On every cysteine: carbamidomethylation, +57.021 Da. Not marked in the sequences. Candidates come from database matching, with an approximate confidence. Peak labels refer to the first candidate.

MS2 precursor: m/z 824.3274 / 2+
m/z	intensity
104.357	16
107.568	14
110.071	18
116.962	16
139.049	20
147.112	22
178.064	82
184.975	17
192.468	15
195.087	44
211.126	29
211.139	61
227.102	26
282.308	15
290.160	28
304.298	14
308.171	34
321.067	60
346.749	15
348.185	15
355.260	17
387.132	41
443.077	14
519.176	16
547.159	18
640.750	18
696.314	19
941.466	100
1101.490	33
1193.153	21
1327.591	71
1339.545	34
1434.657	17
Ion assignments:
147.112 → y1
348.185 → y3
941.466 → y9
1101.490 → y10
1327.591 → y12
321.067 → b2
547.159 → b4
387.132 → int. CPE
Interpretation: CCPECPPNEGVNSK
Estimated confidence: 0.90
Modifications: only the fixed ones
Theoretical neutral mass: 1646.6487 Da
Matched intensity: 37%
Order taken from the database: P3-E4, P6-V11, N12-S13

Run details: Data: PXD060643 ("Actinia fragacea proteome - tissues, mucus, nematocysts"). Species: Actinia fragacea. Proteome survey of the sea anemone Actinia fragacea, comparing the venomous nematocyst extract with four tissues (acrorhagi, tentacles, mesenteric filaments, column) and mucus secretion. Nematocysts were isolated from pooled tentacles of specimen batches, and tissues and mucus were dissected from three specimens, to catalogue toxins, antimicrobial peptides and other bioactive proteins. SDT lysis with sonication (tissues homogenised), FASP with trypsin digestion, C18 desalting; nano-LC-MS/MS on PepMap C18 column, Q Exactive HF, positive mode, data-dependent top-15 acquisition. Recorded for this sample: material: nematocysts; extract: SDT buffer protein extract, trypsin digest. The enzyme used for digestion was trypsin. The experiment used Q Exactive HF as its mass spectrometer.